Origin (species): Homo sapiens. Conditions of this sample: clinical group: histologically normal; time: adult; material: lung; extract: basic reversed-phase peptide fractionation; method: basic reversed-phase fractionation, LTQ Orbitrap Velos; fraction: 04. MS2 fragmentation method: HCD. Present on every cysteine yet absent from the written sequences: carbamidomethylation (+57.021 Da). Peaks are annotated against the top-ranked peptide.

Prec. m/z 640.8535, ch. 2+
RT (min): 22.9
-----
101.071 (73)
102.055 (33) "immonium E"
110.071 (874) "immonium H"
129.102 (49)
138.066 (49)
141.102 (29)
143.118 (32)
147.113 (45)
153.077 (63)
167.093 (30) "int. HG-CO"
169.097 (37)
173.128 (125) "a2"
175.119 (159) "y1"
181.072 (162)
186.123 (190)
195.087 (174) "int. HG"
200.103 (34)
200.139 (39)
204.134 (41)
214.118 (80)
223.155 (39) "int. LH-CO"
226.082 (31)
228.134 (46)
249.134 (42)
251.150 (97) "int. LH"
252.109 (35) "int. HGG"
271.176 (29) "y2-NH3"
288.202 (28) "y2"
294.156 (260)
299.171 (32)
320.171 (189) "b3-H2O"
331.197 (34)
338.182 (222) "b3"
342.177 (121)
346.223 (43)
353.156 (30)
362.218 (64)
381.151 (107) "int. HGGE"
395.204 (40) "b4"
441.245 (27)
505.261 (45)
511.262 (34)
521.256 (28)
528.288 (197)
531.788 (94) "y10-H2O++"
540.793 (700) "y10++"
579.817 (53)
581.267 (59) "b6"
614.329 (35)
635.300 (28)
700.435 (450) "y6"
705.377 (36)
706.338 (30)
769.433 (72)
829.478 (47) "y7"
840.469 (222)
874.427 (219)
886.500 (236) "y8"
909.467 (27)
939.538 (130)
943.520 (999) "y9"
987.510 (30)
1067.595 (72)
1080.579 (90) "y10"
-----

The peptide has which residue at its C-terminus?
That is arginine (R).

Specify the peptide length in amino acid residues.
Its length is 12 residues.

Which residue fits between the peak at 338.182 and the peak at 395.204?
Delta = 57.022; match: glycine (G) (residue mass 57.021).

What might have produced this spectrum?
- SLHGGEPTTIIR	99%

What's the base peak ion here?
m/z 943.520 is labelled y9, which refers to the last 9 residues (GGEPTTIIR), charge 1+.

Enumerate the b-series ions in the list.
b3, b4 and b6.